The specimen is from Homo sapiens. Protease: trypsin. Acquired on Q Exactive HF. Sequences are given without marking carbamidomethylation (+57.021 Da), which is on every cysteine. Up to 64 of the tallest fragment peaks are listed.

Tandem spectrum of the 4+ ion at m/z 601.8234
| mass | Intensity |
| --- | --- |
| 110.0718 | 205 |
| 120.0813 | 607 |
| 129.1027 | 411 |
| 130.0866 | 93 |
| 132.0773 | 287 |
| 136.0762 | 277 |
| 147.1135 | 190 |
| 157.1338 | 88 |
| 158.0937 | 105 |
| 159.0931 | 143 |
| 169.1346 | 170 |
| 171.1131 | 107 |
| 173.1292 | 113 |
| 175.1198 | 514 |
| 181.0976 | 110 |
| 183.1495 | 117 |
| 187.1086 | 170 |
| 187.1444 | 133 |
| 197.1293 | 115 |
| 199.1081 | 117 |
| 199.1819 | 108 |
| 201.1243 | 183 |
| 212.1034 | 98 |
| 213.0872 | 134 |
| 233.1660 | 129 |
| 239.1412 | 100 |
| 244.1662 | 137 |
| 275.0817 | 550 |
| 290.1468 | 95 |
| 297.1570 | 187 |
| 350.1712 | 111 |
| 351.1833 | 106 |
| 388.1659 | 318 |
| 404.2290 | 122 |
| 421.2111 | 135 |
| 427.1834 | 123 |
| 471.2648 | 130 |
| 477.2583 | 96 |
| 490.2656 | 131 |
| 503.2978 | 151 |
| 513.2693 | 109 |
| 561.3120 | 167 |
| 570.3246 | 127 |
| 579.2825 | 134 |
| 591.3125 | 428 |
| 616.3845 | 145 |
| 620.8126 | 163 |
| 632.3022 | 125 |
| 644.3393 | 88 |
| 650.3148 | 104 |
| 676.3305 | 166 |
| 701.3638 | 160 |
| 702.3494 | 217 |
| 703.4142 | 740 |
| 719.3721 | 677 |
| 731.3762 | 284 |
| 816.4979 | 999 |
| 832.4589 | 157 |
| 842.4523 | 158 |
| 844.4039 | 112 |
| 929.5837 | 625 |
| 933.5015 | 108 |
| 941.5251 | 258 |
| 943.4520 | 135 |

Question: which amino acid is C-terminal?
R, that is, arginine.

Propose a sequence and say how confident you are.
VPTQPHAPIPTFGQTIQTTVDR
Reliability: very high

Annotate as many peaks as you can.
m/z 175.1198: y1
m/z 290.1468: y2
m/z 490.2656: y4
m/z 591.3125: y5
m/z 719.3721: y6
m/z 832.4589: y7
m/z 933.5015: y8
m/z 197.1293: b2
m/z 941.5251: b9
m/z 471.2648: b9²⁺
m/z 570.3246: b11²⁺
m/z 158.0937: y1-NH3
m/z 701.3638: y6-H2O
m/z 702.3494: y6-NH3
m/z 351.1833: y6-H2O²⁺
m/z 561.3120: b11-H2O²⁺
m/z 169.1346: a2
m/z 632.3022: int(PTFGQT)
m/z 110.0718: imm H
m/z 120.0813: imm F

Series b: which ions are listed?
b2, b9 and b11.

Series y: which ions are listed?
y1, y2, y4, y5, y6, y7 and y8.

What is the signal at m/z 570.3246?
The peak at m/z 570.3246 comes from b11²⁺, that is, the first 11 residues (VPTQPHAPIPT), charge 2+.